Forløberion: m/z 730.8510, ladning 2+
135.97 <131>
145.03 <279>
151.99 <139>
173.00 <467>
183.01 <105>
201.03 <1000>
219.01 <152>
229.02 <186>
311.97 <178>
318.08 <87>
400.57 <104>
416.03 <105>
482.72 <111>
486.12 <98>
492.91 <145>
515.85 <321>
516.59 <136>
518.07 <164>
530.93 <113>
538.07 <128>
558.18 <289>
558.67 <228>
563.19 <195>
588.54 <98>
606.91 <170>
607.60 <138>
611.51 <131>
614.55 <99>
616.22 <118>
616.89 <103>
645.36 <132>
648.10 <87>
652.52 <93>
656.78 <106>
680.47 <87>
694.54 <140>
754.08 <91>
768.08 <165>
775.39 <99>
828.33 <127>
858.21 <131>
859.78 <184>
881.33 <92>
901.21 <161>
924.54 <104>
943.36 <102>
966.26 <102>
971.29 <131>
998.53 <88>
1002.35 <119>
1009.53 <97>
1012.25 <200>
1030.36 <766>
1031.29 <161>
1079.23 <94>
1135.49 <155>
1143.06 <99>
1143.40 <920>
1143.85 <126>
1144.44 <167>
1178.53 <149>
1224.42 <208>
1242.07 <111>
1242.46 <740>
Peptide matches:
* TAEITHTM[+15.9949]EIVEA	secure, 99%
Modified residues: oxidation on M8; Formula: C61H101N15O24S; Theoretical neutral mass: 1459.6865 Da; Mass error: +0.7 ppm; Explained intensity: 47%; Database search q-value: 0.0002; Protein's organism: Cupriavidus necator; Neutral mass: 1459.687 Da; Residues whose order the peaks leave open: E3-M8, E12-A13
Ions assigned: 201.03 y2-H2O+ | 1143.40 b10+ | 1030.36 b9+ | 1242.46 b11+ | 173.00 b2+ | 515.85 b9++ | 145.03 a2+ | 1224.42 b11-H2O+ | 1012.25 b9-H2O+ | 1031.29 b9+ isotope | 901.21 b8+ | 219.01 y2+ | 1002.35 a9+ | 680.47 y12++ | 318.08 y3+

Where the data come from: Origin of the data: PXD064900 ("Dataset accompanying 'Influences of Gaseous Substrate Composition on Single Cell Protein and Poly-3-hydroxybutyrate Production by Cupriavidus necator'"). Sample: Cupriavidus necator H16. Experimental condition: strain: H16 (ATCC 17699); material: cell pellet; medium: defined minimal medium DSM 55 modified. Proteins were digested with trypsin. MS/MS acquired on Orbitrap Fusion Lumos. Low-resolution MS/MS; allow 0.5 m/z on fragment masses.